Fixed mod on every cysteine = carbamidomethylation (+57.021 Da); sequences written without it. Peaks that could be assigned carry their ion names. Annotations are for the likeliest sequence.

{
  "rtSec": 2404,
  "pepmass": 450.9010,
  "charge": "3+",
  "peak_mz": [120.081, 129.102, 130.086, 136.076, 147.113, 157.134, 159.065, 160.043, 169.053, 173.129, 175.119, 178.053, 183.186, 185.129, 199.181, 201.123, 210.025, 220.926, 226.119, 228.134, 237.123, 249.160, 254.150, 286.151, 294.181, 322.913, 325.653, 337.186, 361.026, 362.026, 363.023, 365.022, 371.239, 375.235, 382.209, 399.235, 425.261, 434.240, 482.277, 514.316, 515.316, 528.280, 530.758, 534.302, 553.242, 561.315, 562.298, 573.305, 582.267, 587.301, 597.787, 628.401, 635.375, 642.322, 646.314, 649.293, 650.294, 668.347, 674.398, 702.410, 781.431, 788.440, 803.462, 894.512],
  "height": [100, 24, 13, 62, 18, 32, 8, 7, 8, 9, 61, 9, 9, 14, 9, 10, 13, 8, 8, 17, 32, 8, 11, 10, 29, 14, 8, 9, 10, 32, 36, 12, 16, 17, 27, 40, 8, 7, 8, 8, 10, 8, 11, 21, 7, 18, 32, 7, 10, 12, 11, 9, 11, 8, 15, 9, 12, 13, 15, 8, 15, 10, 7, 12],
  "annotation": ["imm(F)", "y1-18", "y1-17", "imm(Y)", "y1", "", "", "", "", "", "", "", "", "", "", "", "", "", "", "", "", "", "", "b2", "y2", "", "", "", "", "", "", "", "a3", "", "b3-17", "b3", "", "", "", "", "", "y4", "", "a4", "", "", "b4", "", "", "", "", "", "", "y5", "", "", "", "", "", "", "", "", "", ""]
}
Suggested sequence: REIYFNSFFK
Match probability: 99%
Calculated monoisotopic mass: 1349.6768 Da
Precursor error: +3.2 ppm
Intensity explained: 38%
Protein: NACHT, LRR and PYD domains-containing protein 11 (NLRP11, P59045)
Location: 305-314
Organism: Homo sapiens
Precursor neutral mass: 1349.681 Da
Probably mixed in: ALASILLQDHIR (3+, m/z 450.60): y1 175.119, b2 185.129, y3 425.261, y5 668.347, y6 781.431, y7 894.512

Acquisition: Sample from Homo sapiens. Experimental condition: material: oocyte (single cell); time: metaphase II; treatment: in vitro maturation. Protein digestion was performed with trypsin. Acquired on Q Exactive HF with HCD.